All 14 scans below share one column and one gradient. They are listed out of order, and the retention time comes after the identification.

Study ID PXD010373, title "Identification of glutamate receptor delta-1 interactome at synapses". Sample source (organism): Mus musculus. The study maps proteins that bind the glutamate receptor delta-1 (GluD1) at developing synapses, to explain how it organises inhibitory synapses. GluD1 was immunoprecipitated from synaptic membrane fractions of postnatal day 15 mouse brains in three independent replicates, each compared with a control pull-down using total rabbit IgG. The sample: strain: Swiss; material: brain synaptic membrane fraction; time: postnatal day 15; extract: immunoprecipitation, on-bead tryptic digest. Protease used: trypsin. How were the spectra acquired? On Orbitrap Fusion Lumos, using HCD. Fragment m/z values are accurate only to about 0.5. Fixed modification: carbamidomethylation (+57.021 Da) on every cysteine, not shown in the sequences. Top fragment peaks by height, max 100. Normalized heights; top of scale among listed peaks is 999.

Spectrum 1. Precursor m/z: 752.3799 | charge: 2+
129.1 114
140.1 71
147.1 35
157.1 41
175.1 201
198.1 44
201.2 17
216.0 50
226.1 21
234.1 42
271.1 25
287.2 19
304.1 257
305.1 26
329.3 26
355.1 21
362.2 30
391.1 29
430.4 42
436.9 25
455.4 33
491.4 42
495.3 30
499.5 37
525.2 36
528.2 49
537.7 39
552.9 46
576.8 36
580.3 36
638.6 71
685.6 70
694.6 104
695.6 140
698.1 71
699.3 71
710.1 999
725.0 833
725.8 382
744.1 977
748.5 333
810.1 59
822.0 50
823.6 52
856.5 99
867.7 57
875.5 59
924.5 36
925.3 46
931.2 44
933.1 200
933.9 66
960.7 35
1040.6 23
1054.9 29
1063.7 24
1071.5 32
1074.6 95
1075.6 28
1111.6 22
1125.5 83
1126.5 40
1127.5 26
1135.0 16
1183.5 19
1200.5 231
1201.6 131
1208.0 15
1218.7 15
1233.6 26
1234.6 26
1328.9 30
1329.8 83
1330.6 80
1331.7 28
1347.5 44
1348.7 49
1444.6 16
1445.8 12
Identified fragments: y1 +R (175.1), y2 +E (304.1), y11 (1233.6), b2 +RN (271.1), b5 +GLS (528.2), b8 +QTV (856.5), b10 +SQ (1071.5), b11 +E (1200.5), b12 +E (1329.8), y1-H2O (157.1), b11-NH3 (1183.5), a1 (129.1), b11 isotope (1201.6)
Peptide candidates: {"RNGLSQTVSQEER": 0.99}
RT (min): 19.6

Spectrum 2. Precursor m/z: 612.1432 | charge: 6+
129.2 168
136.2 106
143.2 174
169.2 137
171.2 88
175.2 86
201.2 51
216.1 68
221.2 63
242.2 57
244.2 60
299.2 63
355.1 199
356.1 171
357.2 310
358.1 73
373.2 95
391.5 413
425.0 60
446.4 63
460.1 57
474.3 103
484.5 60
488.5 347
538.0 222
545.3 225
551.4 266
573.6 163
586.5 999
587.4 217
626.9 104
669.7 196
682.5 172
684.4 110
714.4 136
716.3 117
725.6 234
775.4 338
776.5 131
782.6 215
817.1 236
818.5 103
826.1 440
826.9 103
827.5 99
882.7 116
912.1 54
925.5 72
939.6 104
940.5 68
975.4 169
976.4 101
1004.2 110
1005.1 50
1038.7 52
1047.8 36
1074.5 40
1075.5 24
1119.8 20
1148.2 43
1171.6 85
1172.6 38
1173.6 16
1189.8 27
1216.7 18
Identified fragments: y1 +R (175.2), y4 +EAA (446.4), y6 +HT (684.4), y9 +GSF (975.4), y10 +V (1074.5), y10^2 (538.0), y11 +P (1171.6), y11^2 (586.5), b2 +LK (242.2), b3 +D (357.2), b12^2 (725.6), b13^2 +N (782.6), b14^2 +S (826.1), b15^2 +L (882.7), b17^2 +GG (939.6), b17^3 (626.9), b18^2 +E (1004.2), b19^2 +S (1047.8), b22^2 +SGG (1148.2), y3-H2O (299.2), b19-H2O^2 (1038.7), b23-H2O^2 (1189.8), y9^2 or b4 (488.5), b3 isotope (358.1), y9 isotope (976.4), y10 isotope (1075.5), y11 isotope (1172.6)
Peptide candidates: {"LKDMELAHRELLNSLGGESSGGTTPVGSFHTEAAR": 0.99}
RT (min): 55.8

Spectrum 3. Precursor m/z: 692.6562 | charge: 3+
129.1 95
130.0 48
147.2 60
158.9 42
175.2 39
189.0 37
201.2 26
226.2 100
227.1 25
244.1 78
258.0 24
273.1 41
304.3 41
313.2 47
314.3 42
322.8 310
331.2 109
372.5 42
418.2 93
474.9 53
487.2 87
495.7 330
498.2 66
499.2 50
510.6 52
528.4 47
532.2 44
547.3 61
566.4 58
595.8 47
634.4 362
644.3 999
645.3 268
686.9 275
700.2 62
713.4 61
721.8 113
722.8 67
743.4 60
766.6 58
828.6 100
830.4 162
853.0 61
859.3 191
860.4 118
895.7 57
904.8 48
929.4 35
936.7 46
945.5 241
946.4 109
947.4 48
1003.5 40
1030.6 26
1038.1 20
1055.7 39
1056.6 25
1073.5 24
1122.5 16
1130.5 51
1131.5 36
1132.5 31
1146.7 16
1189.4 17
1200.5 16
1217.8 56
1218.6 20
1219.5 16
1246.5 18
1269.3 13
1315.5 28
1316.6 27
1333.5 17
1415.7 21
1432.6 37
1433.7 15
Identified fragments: y1 +K (147.2), y3 +PS (331.2), y4 +S (418.2), y5 +E (547.3), y6 +P (644.3), y6^2 (322.8), y7 +V (743.4), y8 +S (830.4), y9 +D (945.5), y10 +Q (1073.5), y11 +G (1130.5), y14^2 +PQS (721.8), y16^2 +DF (853.0), b2 +KE (258.0), b4 +ND (487.2), b4^2 (244.1), b5 +F (634.4), b7 +PQ (859.3), b9 +SG (1003.5), b11 +QD (1246.5), b12 +S (1333.5), b13 +V (1432.6), y1-H2O (129.1), y3-H2O (313.2), b8-NH3 (929.4), p-H2O^3 (686.9), y6 isotope (645.3), b7 isotope (860.4), b13 isotope (1433.7)
Peptide candidates: {"KENDFPQSGQDSVPESPSK": 0.98}
RT (min): 29.1

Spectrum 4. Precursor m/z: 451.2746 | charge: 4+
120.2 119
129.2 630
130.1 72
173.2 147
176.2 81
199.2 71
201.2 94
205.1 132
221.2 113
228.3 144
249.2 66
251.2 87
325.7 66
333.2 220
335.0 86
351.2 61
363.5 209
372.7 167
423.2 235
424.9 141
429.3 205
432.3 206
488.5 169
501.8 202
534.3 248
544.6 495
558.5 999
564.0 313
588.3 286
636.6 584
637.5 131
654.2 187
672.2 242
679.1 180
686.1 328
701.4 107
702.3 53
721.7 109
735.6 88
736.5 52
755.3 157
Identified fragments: y2 +DA (205.1), y3 +K (333.2), y4 +V (432.3), y6 +GV (588.3), y16^3 (564.0), b2 +LH (251.2), b9^2 (501.8), b10^2 +L (558.5), b10^3 (372.7), b12^2 +VG (636.6), b12^3 (424.9), b13^2 +V (686.1), b14^2 +V (735.6)
Peptide candidates: {"LHGRTLRPALVGVVKDA": 0.99}
RT (min): 33.4

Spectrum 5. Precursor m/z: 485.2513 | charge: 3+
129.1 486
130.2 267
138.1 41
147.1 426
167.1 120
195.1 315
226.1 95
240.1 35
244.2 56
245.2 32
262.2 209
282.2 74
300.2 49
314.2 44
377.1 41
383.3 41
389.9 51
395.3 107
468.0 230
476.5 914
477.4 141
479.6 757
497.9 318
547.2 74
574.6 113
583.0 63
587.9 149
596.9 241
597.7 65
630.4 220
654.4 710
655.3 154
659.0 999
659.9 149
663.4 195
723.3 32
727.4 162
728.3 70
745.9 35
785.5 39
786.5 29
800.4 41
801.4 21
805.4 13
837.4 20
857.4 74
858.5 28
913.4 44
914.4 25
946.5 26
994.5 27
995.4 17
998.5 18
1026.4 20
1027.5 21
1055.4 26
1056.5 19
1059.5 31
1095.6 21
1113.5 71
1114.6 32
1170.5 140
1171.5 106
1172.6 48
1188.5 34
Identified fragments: y1 +K (147.1), y2 +D (262.2), y5 +SPT (547.2), y8 +NRE (946.5), y9 +L (1059.5), y11^2 +SI (630.4), y12^2 +G (659.0), b2 +HG (195.1), b3 +S (282.2), b4 +I (395.3), b7^2 +LNR (389.9), b9 +ES (994.5), b9^2 (497.9), b11^2 +PT (596.9), b12^2 +D (654.4), y1-H2O (129.1), y2-H2O (244.2), b11-H2O^2 (587.9), a2 (167.1), p-H2O^3 (479.6), b9 isotope (995.4)
Peptide candidates: {"HGSILNRESPTDK": 0.99}
RT (min): 18.6

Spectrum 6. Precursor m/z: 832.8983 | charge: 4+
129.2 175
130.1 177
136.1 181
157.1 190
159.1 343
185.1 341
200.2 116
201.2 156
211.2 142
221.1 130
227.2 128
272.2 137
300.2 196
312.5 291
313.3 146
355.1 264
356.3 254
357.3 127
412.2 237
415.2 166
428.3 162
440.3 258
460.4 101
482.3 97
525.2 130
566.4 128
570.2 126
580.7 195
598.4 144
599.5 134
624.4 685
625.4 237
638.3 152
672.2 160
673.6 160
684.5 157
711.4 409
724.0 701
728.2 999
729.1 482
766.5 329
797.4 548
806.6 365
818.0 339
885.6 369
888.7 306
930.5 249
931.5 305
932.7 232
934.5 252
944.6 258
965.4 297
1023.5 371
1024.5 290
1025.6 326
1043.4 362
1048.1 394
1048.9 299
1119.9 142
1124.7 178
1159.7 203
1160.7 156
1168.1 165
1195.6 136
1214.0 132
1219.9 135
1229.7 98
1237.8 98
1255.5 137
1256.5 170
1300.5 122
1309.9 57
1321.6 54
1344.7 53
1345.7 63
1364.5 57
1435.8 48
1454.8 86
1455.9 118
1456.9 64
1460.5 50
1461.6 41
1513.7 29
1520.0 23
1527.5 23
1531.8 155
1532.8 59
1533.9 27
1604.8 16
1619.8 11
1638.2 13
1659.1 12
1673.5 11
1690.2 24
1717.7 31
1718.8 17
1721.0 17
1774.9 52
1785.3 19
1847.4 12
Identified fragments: y2 +PR (272.2), y4 +PA (440.3), y6 +PS (624.4), y7 +S (711.4), y13 (1255.5), y17^2 (806.6), b2 +LL (227.2), b10 (1159.7), b10^2 (580.7), b11 +W (1345.7), b11^2 (673.6), b13 +DA (1531.8), b13^2 (766.5), b14 +W (1717.7), b15 +G (1774.9), b24^2 (1309.9), y1-H2O (157.1), y17-H2O^2 (797.4), b13-H2O (1513.7), immonium W (159.1), y6 isotope (625.4), b10 isotope (1160.7), b13 isotope (1532.8), b14 isotope (1718.8)
Peptide candidates: {"LLEQAHAPWLWDAWGPDSPSDSSASPSPAPR": 0.98}
RT (min): 89.4

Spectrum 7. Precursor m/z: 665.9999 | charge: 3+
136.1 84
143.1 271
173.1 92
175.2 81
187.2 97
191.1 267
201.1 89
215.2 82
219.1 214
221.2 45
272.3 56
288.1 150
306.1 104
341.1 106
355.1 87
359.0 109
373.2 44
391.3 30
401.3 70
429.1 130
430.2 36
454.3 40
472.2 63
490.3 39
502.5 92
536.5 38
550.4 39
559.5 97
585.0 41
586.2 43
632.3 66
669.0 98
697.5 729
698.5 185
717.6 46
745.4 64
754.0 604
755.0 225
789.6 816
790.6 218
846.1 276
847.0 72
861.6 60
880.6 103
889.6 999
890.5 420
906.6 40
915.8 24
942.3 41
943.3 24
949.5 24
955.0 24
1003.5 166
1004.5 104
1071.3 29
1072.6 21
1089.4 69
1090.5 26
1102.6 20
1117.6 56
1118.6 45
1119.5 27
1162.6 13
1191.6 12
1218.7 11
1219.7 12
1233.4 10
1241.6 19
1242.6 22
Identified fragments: y1 +R (175.2), y2 +L (288.1), y6 (745.4), y6^2 (373.2), y8 +EE (1003.5), y8^2 (502.5), y11^2 +TMT (669.0), y12^2 +G (697.5), y13^2 +L (754.0), y14^2 +A (789.6), y16^2 +SL (889.6), y17^2 +M (955.0), b2 +SM (219.1), b3 +S (306.1), b5 +LA (490.3), y16-H2O^2 (880.6), b2-H2O (201.1), b4-H2O (401.3), b5-H2O (472.2), a2 (191.1), a7 (632.3), y15^2 or b16-H2O^2 (846.1), y8 isotope (1004.5)
Peptide candidates: {"SMSLALGTMTEEETARLR": 0.99}
RT (min): 62.8

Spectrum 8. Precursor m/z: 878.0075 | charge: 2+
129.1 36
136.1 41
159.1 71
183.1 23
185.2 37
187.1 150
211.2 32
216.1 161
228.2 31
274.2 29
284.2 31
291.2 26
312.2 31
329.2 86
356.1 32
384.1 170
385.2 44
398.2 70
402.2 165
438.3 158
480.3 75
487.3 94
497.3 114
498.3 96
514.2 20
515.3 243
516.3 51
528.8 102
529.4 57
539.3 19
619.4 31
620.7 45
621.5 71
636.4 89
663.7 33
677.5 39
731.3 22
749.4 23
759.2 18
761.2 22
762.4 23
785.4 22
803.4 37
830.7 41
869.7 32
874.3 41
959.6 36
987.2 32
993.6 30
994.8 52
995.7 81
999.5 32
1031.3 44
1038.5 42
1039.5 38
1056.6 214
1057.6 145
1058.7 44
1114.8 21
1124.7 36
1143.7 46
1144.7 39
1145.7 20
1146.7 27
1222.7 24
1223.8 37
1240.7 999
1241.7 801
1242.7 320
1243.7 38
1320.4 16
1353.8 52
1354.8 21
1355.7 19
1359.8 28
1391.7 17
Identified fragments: y4 (438.3), y5 +T (539.3), y6 +P (636.4), y7 +L (749.4), y9 +PL (959.6), y9^2 (480.3), y10 +P (1056.6), y10^2 (528.8), y11 +S (1143.7), y12 +P (1240.7), y13 +L (1353.8), y13^2 (677.5), b2 +SV (187.1), b3 +S (274.2), b4 +Q (402.2), b5 +L (515.3), y1-H2O (129.1), y6-NH3 (619.4), y10-H2O (1038.5), y12-H2O (1222.7), y12-NH3 (1223.8), b4-H2O (384.1), b5-H2O (497.3), a2 (159.1), a5 (487.3), b5 isotope (516.3), y10 isotope (1057.6), y11 isotope (1144.7), y12 isotope (1241.7), y13 isotope (1354.8)
Peptide candidates: {"SVSQLPSPPLLPTPPPK": 0.99}
RT (min): 73.8

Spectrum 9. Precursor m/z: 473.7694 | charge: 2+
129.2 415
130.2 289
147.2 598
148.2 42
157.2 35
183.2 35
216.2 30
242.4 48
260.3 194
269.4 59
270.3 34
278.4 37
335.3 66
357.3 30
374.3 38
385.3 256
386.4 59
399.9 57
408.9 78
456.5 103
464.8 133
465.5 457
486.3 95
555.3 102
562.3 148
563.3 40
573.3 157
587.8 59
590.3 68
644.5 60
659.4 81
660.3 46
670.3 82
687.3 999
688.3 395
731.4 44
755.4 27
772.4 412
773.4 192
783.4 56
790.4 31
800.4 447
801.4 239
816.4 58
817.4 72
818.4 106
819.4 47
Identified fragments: y1 +K (147.2), y2 +L (260.3), y3 +N (374.3), y5 +TS (562.3), y7 +LD (790.4), b3 +RLD (385.3), b4 +T (486.3), b5 +S (573.3), b6 +N (687.3), b7 +L (800.4), b5-H2O (555.3), b6-NH3 (670.3), b7-NH3 (783.4), a1 (129.2), y6-H2O or a6 (659.4), a7 or y7-H2O (772.4), p-H2O^2 (464.8), b3 isotope (386.4), y5 isotope (563.3), b6 isotope (688.3), b7 isotope (801.4)
Peptide candidates: {"RLDTSNLK": 0.99}
RT (min): 18.4

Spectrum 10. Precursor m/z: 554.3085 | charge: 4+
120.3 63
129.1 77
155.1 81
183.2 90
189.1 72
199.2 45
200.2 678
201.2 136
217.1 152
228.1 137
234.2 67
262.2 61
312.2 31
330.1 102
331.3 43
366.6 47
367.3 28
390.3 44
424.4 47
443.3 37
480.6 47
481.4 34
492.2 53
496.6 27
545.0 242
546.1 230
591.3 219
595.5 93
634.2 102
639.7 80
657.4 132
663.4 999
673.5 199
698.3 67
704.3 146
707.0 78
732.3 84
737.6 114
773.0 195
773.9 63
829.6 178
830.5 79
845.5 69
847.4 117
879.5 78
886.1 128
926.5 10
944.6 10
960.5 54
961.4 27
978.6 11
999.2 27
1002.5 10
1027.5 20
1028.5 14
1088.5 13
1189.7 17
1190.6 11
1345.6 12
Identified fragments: y2 +SR (262.2), y3 +K (390.3), y6 +NDL (732.3), y6^2 (366.6), y7 +D (847.4), y8 +I (960.5), y9 +Q (1088.5), y9^2 (545.0), y10 +T (1189.7), y10^2 (595.5), y12 +GV (1345.6), y12^2 (673.5), y13^2 +K (737.6), y13^3 (492.2), y14^2 +A (773.0), y15^2 +I (829.6), y16^2 +I (886.1), y16^3 (591.3), y17^3 +E (634.2), y18^3 +S (663.4), b2 +NI (228.1), b9 (926.5), a2 (200.2), y8 isotope (961.4), y10 isotope (1190.6)
Peptide candidates: {"NISEIIAKGVTQIDNDLKSR": 0.99}
RT (min): 78.5

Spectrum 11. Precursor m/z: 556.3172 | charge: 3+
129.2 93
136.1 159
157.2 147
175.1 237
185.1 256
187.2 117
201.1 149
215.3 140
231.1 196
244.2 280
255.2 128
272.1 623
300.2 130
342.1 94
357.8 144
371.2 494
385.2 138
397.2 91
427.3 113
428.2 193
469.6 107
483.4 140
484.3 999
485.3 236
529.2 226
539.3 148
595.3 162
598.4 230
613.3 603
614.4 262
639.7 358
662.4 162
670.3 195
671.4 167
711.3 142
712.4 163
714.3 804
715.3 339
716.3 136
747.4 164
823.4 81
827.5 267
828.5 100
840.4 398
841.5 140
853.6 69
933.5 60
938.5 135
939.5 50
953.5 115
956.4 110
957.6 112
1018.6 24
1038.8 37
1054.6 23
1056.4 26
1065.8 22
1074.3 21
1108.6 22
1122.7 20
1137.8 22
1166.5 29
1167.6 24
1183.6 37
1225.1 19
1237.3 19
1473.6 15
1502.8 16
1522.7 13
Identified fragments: y1 +R (175.1), y2 +P (272.1), y3 +V (371.2), y4 +L (484.3), y5 +E (613.3), y6 +T (714.3), y6^2 (357.8), y7 +L (827.5), y8 +E (956.4), b2 +IA (185.1), b4 +QD (428.2), b6 +LG (598.4), b7 +L (711.3), b8 +E (840.4), b9 +L (953.5), b10 +T (1054.6), b11 +E (1183.6), b14^2 +LVP (747.4), y2-NH3 (255.2), y5-H2O (595.3), y8-H2O (938.5), y10-H2O (1108.6), b8-NH3 (823.4), b11-NH3 (1166.5), b12-H2O^2 (639.7), y4 isotope (485.3), y5 isotope (614.4), y6 isotope (715.3), y7 isotope (828.5), b8 isotope (841.5), b11-NH3 isotope (1167.6)
Peptide candidates: {"IAQDLGLELTELVPR": 0.99}
RT (min): 97.6

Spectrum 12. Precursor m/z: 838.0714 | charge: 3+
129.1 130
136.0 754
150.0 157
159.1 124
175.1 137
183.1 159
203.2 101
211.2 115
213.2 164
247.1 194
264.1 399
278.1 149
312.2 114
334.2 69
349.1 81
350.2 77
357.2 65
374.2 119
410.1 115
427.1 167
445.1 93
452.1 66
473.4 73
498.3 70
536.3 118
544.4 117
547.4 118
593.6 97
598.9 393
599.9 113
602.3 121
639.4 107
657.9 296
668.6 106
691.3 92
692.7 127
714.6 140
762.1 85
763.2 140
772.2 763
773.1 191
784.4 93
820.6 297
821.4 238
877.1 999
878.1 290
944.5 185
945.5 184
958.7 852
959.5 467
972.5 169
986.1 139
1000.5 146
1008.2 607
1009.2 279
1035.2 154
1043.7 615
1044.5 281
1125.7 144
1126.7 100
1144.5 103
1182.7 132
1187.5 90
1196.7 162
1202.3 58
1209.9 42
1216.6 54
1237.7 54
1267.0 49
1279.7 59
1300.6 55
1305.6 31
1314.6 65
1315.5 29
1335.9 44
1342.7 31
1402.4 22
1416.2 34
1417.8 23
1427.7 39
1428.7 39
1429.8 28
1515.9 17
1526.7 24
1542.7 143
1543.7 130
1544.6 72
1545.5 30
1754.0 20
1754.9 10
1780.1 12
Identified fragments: y1 +M (150.0), y2 +N (264.1), y3 +Y (427.1), y4 +A (498.3), b8 (1000.5), b9^2 +A (536.3), b10^2 +D (593.6), b11 +Q (1314.6), b11^2 (657.9), b12 +L (1427.7), b12^2 (714.6), b13 +D (1542.7), b13^2 (772.2), b14^2 +P (820.6), b14^3 (547.4), b15^2 +I (877.1), b16^2 +Y (958.7), b16^3 (639.4), b17^2 +V (1008.2), b18^2 +A (1043.7), y2-NH3 (247.1), y3-NH3 (410.1), a8 (972.5), immonium Y (136.0), b11 isotope (1315.5), b12 isotope (1428.7), b13 isotope (1543.7)
Peptide candidates: {"MHLRDSFLADQLDPIYVAYNM": 0.99}
RT (min): 98.5

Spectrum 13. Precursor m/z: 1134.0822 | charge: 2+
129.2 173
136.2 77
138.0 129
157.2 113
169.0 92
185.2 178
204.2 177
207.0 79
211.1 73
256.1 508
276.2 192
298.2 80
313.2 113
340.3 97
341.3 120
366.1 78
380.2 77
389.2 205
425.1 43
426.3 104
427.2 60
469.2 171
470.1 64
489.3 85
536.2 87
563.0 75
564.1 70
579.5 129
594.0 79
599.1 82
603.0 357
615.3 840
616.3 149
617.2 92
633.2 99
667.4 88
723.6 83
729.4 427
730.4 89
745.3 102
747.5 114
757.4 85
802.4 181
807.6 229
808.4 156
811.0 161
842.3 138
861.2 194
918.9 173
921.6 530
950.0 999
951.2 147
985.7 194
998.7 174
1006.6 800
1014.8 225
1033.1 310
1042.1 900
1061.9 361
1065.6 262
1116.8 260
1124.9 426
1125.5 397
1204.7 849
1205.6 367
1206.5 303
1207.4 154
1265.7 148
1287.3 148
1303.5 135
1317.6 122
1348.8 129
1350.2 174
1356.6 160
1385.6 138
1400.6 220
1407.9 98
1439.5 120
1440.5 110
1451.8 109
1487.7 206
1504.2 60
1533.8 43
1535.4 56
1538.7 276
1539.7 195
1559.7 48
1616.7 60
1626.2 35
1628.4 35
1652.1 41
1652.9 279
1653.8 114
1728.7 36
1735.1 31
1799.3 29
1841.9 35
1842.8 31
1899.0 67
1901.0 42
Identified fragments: y2 +EK (276.2), y3 +L (389.2), y5 +PE (615.3), y6 +N (729.4), y11 (1400.6), y12 +S (1487.7), y13 +E (1616.7), y15 +PQ (1841.9), y15^2 (921.6), y16 +G (1899.0), y16^2 (950.0), y17^2 +I (1006.6), y18^2 +A (1042.1), b2 +AL (185.2), b3 +A (256.1), b5 +IG (426.3), b11^2 (563.0), b13 +EW (1439.5), b14 +V (1538.7), b15 +N (1652.9), y1-H2O (129.2), y18-H2O^2 (1033.1), b7-H2O (633.2), a2 (157.2), a4 (341.3), p-H2O^2 (1124.9), y5 isotope (616.3), y6 isotope (730.4), b13 isotope (1440.5), b14 isotope (1539.7), b15 isotope (1653.8), y15 isotope (1842.8)
Peptide candidates: {"ALAIGPQESKEEWVNPELEK": 0.99}
RT (min): 58.8

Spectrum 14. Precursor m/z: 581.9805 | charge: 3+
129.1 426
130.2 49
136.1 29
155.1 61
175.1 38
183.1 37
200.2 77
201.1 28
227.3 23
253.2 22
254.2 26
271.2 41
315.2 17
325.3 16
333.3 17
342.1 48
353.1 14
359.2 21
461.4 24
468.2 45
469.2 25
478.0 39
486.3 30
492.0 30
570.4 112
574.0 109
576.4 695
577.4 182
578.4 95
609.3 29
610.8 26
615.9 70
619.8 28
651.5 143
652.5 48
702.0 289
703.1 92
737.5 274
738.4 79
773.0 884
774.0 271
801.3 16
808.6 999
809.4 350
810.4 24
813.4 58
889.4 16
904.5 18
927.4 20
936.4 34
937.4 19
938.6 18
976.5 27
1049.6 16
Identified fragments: y1 +R (175.1), y11^2 (615.9), y12^2 +A (651.5), y13^2 +T (702.0), y14^2 +A (737.5), y15^2 +A (773.0), y16^2 +A (808.6), b2 +KA (200.2), b3 +A (271.2), b3^2 (136.1), b4 +A (342.1), b11^2 (478.0), b13^2 +RQ (619.8), b2-NH3 (183.1), b3-H2O (253.2), p-H2O^3 (576.4)
Peptide candidates: {"KAAATAANTGPRQPFSR": 0.99}
RT (min): 19.6